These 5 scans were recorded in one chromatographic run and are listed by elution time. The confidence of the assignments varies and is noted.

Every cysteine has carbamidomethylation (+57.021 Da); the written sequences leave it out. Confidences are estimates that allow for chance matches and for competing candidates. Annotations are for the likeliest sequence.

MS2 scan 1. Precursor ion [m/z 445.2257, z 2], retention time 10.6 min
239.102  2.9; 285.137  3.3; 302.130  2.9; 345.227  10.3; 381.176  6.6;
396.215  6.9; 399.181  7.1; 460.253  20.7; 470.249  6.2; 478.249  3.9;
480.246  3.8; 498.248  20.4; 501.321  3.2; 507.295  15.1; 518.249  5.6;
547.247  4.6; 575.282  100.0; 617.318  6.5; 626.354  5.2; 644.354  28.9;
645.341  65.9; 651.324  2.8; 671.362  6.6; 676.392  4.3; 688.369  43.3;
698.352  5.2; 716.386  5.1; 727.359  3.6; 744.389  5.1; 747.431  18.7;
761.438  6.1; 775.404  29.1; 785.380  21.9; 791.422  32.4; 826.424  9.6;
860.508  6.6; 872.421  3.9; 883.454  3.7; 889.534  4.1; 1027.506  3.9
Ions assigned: [(345.227, "y3+"), (460.253, "y4+"), (575.282, "y5+"), (688.369, "y6+"), (775.404, "y7+")]
Rank 1: NSLDDVAR (95%)
Elemental formula: C35H60N12O15; Error: +7.6 ppm; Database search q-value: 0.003; Stretches of unproven order: V6-R8

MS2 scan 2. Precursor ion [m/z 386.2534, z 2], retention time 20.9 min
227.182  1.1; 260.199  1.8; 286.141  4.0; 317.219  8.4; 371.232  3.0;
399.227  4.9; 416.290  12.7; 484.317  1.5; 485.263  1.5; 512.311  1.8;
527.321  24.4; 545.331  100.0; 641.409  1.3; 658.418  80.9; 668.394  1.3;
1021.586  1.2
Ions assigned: [(260.199, "y2+"), (317.219, "y3+"), (416.290, "y4+"), (545.331, "y5+"), (658.418, "y6+"), (512.311, "b5+"), (527.321, "y5-H2O+"), (484.317, "a5+"), (286.141, "int(EVG)"), (399.227, "int(IEVG)")]
Rank 1: LIEVGLK (95%)
Elemental formula: C36H66N8O10; Error: +2.7 ppm; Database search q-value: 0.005; Stretches of unproven order: L6-K7

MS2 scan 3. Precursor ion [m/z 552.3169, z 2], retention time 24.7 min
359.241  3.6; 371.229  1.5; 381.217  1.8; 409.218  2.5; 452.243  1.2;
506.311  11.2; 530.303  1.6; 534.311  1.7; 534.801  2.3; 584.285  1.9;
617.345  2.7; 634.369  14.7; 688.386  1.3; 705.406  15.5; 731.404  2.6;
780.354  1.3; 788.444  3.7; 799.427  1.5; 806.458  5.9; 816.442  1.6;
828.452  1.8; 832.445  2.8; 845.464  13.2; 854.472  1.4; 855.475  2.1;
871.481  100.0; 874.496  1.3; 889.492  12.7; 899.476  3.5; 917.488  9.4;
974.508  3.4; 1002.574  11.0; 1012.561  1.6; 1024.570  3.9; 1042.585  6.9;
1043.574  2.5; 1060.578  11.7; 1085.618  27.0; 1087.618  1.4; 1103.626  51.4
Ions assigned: -
Rank 1: unidentified

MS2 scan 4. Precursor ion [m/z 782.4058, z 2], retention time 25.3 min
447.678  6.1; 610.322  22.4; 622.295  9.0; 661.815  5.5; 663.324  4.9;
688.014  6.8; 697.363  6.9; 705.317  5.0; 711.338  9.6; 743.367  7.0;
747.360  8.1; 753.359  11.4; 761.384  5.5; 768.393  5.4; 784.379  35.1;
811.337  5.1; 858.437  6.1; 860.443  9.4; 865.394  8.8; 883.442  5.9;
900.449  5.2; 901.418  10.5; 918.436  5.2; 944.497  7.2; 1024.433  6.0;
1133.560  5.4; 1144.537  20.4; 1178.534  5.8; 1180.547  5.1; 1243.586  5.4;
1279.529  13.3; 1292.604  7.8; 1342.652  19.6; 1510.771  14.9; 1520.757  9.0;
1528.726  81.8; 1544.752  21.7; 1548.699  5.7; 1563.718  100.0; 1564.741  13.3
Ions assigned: -
Rank 1: no peptide assigned

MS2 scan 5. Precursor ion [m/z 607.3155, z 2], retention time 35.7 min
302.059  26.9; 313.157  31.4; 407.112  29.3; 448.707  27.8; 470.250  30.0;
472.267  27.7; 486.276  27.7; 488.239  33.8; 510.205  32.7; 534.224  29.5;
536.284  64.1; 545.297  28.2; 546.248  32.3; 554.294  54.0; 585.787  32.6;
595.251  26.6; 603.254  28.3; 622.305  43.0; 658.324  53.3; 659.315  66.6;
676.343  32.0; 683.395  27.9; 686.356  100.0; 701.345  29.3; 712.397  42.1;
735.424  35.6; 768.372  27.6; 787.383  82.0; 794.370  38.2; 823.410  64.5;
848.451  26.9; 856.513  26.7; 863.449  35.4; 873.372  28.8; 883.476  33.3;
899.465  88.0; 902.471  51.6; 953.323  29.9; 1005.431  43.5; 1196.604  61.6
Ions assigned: -
Rank 1: unassigned

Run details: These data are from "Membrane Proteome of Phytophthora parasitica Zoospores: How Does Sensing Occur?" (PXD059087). The biological source of the sample is Phytophthora nicotianae. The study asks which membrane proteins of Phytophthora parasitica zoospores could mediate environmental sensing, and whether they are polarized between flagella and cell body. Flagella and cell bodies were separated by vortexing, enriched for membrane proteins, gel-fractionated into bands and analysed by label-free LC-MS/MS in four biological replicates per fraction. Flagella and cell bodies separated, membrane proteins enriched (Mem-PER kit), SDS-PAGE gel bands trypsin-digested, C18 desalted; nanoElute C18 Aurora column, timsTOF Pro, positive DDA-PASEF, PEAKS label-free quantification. The sample: material: zoospore flagella membrane fraction; time: zoospore stage; medium: V8 liquid medium, then 2% water agar for 7 days, zoospores released in water; extract: membrane-enriched (Mem-PER), SDS-PAGE gel band in-gel tryptic digest. The proteins had been digested by trypsin. Spectra were acquired on timsTOF Pro.